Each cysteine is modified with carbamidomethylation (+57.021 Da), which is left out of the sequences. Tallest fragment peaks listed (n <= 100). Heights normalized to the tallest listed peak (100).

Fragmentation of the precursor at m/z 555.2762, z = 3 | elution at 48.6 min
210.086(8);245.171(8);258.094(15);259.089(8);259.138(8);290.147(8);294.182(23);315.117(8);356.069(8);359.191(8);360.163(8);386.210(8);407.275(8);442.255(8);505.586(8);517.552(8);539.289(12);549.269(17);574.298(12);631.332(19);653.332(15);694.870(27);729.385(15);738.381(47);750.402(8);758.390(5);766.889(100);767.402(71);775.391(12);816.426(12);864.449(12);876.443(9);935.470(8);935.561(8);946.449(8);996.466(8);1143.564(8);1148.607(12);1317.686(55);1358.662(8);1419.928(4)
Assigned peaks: {"y2+": 290.147, "y7+": 729.385, "y8+": 876.443, "y10++": 574.298, "y12+": 1317.686, "y13++": 694.870, "y14++": 738.381, "y15++": 766.889, "y3-NH3+": 386.210, "y15-NH3++": 758.390, "b3-H2O+": 258.094, "prec-H2O+++": 549.269}
Ranking:
1) MGSAGIDRFPATGLDR - very high
Share of listed intensity explained: 49%; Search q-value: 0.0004; Neutral mass: 1662.807 Da

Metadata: Sample source (organism): Oncorhynchus mykiss. The sample: material: posterior intestinal mucosa; treatment: mock exposure (sterile tryptic soya broth); time: 3 days post exposure; extract: FASP tryptic digest. Proteolytic enzyme: trypsin. Instrument used: TripleTOF 5600.